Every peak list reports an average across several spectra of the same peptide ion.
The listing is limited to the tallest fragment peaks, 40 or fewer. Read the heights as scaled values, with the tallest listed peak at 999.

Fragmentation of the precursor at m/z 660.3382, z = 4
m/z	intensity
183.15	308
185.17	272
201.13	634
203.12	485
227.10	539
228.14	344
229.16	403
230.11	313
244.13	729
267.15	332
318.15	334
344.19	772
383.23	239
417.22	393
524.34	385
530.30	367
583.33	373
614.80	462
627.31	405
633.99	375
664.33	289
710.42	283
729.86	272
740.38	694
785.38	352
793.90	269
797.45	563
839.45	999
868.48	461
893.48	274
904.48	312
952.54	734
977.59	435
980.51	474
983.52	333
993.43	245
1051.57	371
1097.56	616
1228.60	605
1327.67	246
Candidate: KFFPGYVLVQ(+0.98)MVMNDASWHLVR
ID confidence: near certain
Modifications: deamidation on Q10 | Molecular formula: C124H184N30O30S2 | Share of listed intensity explained: 51% | Source protein: Transcription termination/antitermination protein NusG (nusG, P0AFG0) | Residues: 63-84 | Residues the ladder does not order: K1-Y6, V9-Q10, H19-R22
Fragment ions: b3-H2O^2 (203.12) | int PGY (318.15) | int PGYV (417.22) | y4 (524.34) | int PGYVL (530.30) | y10^2 (614.80) | y11^2 (664.33) | y5 (710.42) | y12^2 (729.86) | b6 (740.38) | y13-H2O^2 (785.38) | y6 (797.45) | b7 (839.45) | y7 (868.48) | b8 (952.54) | y8 (983.52) | y9 (1097.56) | y10 (1228.60) | y11 (1327.67)

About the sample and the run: Taxonomy: Escherichia coli. Precursor fragmentation: HCD.